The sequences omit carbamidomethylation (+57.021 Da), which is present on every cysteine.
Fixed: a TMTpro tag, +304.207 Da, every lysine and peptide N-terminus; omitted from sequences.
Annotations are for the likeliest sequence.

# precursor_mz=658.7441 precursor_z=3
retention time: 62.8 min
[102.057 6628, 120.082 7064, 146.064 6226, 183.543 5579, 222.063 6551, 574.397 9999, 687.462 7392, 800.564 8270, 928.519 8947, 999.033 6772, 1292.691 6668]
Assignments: y8 = 928.52, b3 = 574.40, b4 = 687.46, b5 = 800.56, imm(F) = 120.08
Putative peptide: VGLLLVFPLIQSQSR
Confidence: 0.90
Mods: only the fixed ones; Precursor mass error: +5.4 ppm; Matched intensity: 52%; Cleavages seen: 4 of 14; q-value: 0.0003; Protein: HECT domain E3 ubiquitin protein ligase 4 (Hectd4, E9Q2E4); Residues: 148-162; Taxon: Mus musculus; Measured neutral mass: 1973.210 Da; Order not fixed by the main ion series: V1-L3, V6-F7, P8-R15

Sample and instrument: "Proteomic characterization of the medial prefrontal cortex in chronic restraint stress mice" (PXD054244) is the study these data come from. The sample was prepared from Mus musculus. Protein cleavage by trypsin. Which instrument? Orbitrap Fusion Lumos.